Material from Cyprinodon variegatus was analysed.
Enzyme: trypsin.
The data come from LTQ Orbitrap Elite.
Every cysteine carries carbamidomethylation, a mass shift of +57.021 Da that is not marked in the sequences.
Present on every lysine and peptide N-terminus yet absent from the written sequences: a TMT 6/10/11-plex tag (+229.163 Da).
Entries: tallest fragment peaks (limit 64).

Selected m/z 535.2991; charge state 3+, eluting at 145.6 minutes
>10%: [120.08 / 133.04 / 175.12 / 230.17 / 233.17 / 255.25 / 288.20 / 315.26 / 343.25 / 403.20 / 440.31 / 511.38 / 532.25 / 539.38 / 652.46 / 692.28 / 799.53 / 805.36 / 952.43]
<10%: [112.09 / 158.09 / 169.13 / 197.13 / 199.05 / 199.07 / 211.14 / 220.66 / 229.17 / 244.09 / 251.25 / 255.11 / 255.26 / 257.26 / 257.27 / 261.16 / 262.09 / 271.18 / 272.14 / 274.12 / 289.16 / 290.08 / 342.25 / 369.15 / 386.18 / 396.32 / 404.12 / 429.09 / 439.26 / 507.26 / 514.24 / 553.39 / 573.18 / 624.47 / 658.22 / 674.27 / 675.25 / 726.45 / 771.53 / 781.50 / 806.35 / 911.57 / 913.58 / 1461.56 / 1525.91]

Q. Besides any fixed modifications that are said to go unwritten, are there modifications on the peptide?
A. Nope.

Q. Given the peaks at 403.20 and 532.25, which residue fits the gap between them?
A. For a gap of 129.05, the match is glutamate (E), with residue mass 129.04.

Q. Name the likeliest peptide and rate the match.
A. LPVIFICENNR
Reliability: firm, 99%
Other possibilities: none close

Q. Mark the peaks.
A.
ion	m/z
R-NH3 immonium	112.09
F immonium	120.08
C(cam) immonium	133.04
y1-NH3	158.09
int PV-CO	169.13
y1	175.12
int PV	197.13
whole tag	230.17
int IF-CO	233.17
int EN	244.09
int IF	261.16
int CE-CO	262.09
y2-NH3	272.14
int IC	274.12
y2	289.16
int CE	290.08
a1	315.26
b1	343.25
y3-NH3	386.18
y3	403.20
int CEN	404.12
b2	440.31
a3	511.38
y4-H2O	514.24
y4	532.25
b3	539.38
a4	624.47
b4	652.46
y5-H2O	674.27
y5-NH3	675.25
y5	692.28
a5	771.53
b5	799.53
y6	805.36
y7	952.43